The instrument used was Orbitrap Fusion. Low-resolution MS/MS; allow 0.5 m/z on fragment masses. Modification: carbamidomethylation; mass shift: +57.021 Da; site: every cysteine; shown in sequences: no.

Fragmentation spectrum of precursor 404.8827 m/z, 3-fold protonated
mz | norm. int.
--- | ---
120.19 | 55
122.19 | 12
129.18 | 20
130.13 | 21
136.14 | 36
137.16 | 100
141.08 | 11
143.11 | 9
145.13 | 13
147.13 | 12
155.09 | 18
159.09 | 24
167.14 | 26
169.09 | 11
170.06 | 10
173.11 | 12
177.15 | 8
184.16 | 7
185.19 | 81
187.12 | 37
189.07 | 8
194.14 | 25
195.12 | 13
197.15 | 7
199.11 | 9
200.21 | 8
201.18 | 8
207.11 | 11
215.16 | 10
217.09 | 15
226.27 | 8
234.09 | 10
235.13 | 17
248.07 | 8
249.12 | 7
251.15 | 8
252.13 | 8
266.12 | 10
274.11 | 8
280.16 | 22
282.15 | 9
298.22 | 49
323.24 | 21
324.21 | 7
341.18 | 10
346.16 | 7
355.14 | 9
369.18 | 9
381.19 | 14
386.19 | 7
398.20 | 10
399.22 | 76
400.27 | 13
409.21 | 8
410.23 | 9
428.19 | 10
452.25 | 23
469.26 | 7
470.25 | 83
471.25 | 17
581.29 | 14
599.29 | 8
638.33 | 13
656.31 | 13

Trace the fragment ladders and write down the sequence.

Taking the precursor at m/z 404.8827 with its charge of 3+, we get a neutral mass of 1211.626 Da.

y ladder from the C-terminus, baseline water + proton = 19.018:
y 185.19: +166.17 = a gap, left open
y 298.22: +113.03 = L/I
y 399.22: +101.00 = T
y 470.25: +71.03 = A
y 599.29: +129.04 = E
y 656.31: +57.02 = G
Delta mass, final y ion to intact peptide (MH+): 556.32 = a gap, left open

Start at 1.007 (a proton) and follow the b series from the N-terminus:
b 194.14: +193.13 = a gap, left open
b 341.18: +147.04 = F

Across the two ladders, b 341.18 to the complement of y 656.31: 216.15 = tentatively D + T, or E + S, order unknown

The steps fix <gap 193.13>F<gap 216.15>GEATL<gap 166.17>, where a mass stands for residues that they leave open. L = Leu or Ile.

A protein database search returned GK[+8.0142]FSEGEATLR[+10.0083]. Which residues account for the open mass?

GK[+8.0142] accounts for the 193.13 gap (calc. 193.131).
SE accounts for the 216.15 gap (calc. 216.075).
R[+10.0083] accounts for the 166.17 gap (calc. 166.109).
Its calculated mass is 1211.627 Da, and the precursor gives 1211.626.

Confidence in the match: secure, 99%
Peak assignments:
y4	470.25
y1	185.19
y3	399.22
imm. F	120.19
y2	298.22
y1-H2O	167.14
b2	194.14
y4-H2O	452.25
y2-H2O	280.16
b3-H2O	323.24
y4 M+1	471.25
y3 M+1	400.27
y6	656.31
b3	341.18
b4-H2O	410.23
b2-NH3	177.15
y5	599.29
y10 3+	386.19